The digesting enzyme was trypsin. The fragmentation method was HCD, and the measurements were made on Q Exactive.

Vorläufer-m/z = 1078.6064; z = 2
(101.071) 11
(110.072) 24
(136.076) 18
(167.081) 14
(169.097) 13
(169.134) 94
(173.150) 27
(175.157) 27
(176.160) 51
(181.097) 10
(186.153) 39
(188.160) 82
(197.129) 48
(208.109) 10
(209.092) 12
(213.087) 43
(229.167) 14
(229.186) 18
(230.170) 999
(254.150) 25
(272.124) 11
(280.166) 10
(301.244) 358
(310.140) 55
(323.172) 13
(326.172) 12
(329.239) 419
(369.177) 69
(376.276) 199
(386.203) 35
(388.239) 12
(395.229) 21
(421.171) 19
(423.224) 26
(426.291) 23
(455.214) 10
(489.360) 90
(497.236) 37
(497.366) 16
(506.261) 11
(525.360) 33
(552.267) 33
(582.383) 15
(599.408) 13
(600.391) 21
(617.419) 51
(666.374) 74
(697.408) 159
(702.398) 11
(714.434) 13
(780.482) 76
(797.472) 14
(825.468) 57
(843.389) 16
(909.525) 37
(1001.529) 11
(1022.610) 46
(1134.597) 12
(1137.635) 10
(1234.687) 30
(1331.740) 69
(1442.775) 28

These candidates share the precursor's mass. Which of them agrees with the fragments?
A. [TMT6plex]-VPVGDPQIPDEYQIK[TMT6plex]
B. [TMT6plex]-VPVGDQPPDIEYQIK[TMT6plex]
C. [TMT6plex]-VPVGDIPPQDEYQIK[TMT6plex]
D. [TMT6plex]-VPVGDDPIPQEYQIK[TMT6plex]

Option B. The b and y ions that match come to 11 for A, 17 for B, 10 for C and 10 for D.

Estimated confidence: 99%
Assigned peaks: 101.071 [Q immonium] | 136.076 [Y immonium] | 169.134 [int(PV-CO)] | 197.129 [int(PV)] | 213.087 [int(PD)] | 230.170 [whole tag] | 254.150 [int(PVG)] | 272.124 [int(VGD)] | 301.244 [a1] | 310.140 [int(PPD)] | 323.172 [int(QPP)] | 326.172 [int(PDI)] | 329.239 [b1] | 369.177 [int(PVGD)] | 376.276 [y1] | 421.171 [int(EYQ)] | 423.224 [int(PPDI)] | 426.291 [b2] | 455.214 [int(PDIE)] | 489.360 [y2] | 497.236 [int(PVGDQ)] | 497.366 [a3] | 525.360 [b3] | 552.267 [int(PPDIE)] | 582.383 [b4] | 599.408 [y3-H2O] | 600.391 [y3-NH3] | 617.419 [y3] | 666.374 [y9++] | 697.408 [b5] | 780.482 [y4] | 797.472 [a6] | 825.468 [b6] | 909.525 [y5] | 1022.610 [y6] | 1134.597 [b9] | 1137.635 [y7] | 1234.687 [y8] | 1331.740 [y9] | 1442.775 [y10-NH3]